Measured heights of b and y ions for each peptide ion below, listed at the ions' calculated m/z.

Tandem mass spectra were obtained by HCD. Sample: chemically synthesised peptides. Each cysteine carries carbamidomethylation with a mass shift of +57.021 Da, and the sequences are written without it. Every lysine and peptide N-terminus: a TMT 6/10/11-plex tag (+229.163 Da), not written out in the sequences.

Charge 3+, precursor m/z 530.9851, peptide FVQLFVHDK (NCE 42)
ion at 314.6844, 50 [y3^2]
ion at 364.2186, 4 [y4^2]
ion at 376.2757, 66 [y1]
ion at 377.2386, 24 [b1]
ion at 476.3070, 38 [b2]
ion at 491.3027, 70 [y2]
ion at 604.3656, 100 [b3]
ion at 628.3616, 51 [y3]
ion at 717.4497, 61 [b4]
ion at 727.4300, 13 [y4]
ion at 864.5181, 27 [b5]
ion at 874.4984, 5 [y5]
ion at 963.5865, 5 [b6]

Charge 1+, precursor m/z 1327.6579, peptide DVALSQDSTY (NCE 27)
ion at 345.1971, 12 [b1]
ion at 444.2656, 21 [b2]
ion at 515.3027, 42 [b3]
ion at 613.2464, 1 [y5]
ion at 628.3867, 66 [b4]
ion at 700.2784, 2 [y6]
ion at 715.4188, 34 [b5]
ion at 813.3625, 2 [y7]
ion at 843.4774, 26 [b6]
ion at 884.3996, 2 [y8]
ion at 958.5043, 100 [b7]
ion at 983.4680, 2 [y9]
ion at 1045.5364, 35 [b8]
ion at 1146.5840, 40 [b9]

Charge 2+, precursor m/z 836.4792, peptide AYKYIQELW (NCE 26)
ion at 205.0972, 2 [y1]
ion at 301.2073, 2 [b1]
ion at 318.1812, 2 [y2]
ion at 464.2707, 1 [b2]
ion at 492.7996, 3 [b4^2]
ion at 549.3416, 8 [b5^2]
ion at 575.2824, 1 [y4]
ion at 613.3709, 15 [b6^2]
ion at 677.8922, 61 [b7^2]
ion at 734.4342, 100 [b8^2]
ion at 821.5286, 2 [b3]
ion at 984.5919, 2 [b4]
ion at 1097.6759, 6 [b5]
ion at 1208.6876, 1 [y7]
ion at 1225.7345, 2 [b6]
ion at 1354.7771, 3 [b7]
ion at 1371.7510, 4 [y8]
ion at 1467.8612, 1 [b8]

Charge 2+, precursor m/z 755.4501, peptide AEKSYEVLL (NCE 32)
ion at 245.1860, 5 [y2]
ion at 301.2073, 3 [b1]
ion at 430.2499, 3 [b2]
ion at 437.7736, 3 [b4^2]
ion at 519.3052, 9 [b5^2]
ion at 583.8265, 87 [b6^2]
ion at 633.3607, 100 [b7^2]
ion at 689.9028, 71 [b8^2]
ion at 1080.6503, 1 [y7]
ion at 1166.6458, 2 [b6]
ion at 1209.6929, 1 [y8]
ion at 1265.7142, 1 [b7]

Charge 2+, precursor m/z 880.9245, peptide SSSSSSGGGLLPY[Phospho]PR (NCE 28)
ion at 175.1190, 6 [y1]
ion at 272.1717, 19 [y2]
ion at 317.2022, 11 [b1]
ion at 404.2343, 8 [b2]
ion at 491.2663, 7 [b3]
ion at 578.2983, 9 [b4]
ion at 612.2542, 100 [y4]
ion at 665.3303, 6 [b5]
ion at 725.3382, 34 [y5]
ion at 752.3624, 7 [b6]
ion at 809.3839, 8 [b7]
ion at 838.4222, 5 [y6]
ion at 866.4053, 19 [b8]
ion at 895.4437, 9 [y7]
ion at 923.4268, 8 [b9]
ion at 952.4652, 7 [y8]
ion at 1009.4866, 8 [y9]
ion at 1036.5109, 33 [b10]
ion at 1096.5187, 5 [y10]
ion at 1149.5948, 70 [b11]
ion at 1183.5507, 5 [y11]
ion at 1270.5828, 4 [y12]
ion at 1357.6147, 5 [y13]
ion at 1444.6469, 5 [y14]
ion at 1489.6774, 8 [b13]

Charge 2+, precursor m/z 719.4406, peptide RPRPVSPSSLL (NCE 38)
ion at 132.1019, 11 [y1]
ion at 245.1860, 19 [y2]
ion at 332.2180, 2 [y3]
ion at 386.2713, 92 [b1]
ion at 418.2768, 12 [b5^2]
ion at 461.7928, 12 [b6^2]
ion at 483.3241, 3 [b2]
ion at 510.3192, 4 [b7^2]
ion at 516.3028, 29 [y5]
ion at 553.8352, 19 [b8^2]
ion at 597.3513, 40 [b9^2]
ion at 603.3348, 13 [y6]
ion at 639.4252, 26 [b3]
ion at 653.8933, 47 [b10^2]
ion at 799.4560, 13 [y8]
ion at 835.5464, 3 [b5]
ion at 955.5571, 2 [y9]
ion at 1052.6099, 100 [y10]
ion at 1193.6952, 2 [b9]